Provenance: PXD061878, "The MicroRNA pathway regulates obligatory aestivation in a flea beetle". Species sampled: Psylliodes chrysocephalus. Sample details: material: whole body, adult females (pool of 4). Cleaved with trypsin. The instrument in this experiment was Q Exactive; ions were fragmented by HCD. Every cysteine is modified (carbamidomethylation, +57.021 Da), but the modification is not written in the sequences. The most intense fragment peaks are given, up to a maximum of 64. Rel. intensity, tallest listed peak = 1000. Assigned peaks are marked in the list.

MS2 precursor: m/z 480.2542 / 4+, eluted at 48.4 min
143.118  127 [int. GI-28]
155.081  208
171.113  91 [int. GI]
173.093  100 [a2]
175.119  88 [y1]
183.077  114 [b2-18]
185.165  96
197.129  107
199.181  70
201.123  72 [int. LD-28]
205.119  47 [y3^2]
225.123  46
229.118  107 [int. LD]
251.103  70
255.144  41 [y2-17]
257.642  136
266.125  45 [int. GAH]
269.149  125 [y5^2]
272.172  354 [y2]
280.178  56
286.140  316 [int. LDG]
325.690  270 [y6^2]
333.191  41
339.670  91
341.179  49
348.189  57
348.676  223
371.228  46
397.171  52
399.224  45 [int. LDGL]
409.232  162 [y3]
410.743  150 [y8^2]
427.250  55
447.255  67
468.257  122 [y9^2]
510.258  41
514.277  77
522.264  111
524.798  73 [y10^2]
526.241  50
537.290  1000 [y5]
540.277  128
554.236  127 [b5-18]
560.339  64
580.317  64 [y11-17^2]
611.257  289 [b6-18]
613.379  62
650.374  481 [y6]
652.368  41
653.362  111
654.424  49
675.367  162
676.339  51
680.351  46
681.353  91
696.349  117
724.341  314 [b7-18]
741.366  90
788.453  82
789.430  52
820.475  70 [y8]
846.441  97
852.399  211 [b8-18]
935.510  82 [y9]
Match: EASFHGIQLDGLLGAHPR [90%]
Monoisotopic mass: 1916.9857 Da
Share of listed intensity explained: 63%
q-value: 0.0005
Taxon: Psylliodes chrysocephalus
Precursor neutral mass: 1916.988 Da
Residues whose order the peaks leave open: E1-Q8, G11-L12, G14-A15